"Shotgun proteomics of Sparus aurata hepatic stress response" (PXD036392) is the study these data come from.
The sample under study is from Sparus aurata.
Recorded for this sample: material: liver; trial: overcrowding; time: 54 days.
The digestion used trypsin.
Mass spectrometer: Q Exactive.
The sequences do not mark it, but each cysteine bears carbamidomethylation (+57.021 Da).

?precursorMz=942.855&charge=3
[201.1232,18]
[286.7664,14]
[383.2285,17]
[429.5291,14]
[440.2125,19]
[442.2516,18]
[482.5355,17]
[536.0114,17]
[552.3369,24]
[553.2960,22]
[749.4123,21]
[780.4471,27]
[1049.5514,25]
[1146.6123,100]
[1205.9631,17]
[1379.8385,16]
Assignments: 749.4123 (y6); 1049.5514 (y9); 1146.6123 (y10); 201.1232 (b2); 552.3369 (int(PVLEL))
Sequence: SISTSIPVLELIDALQPNSVNFELVK (weak, 60%)
Neutral mass: 2825.543 Da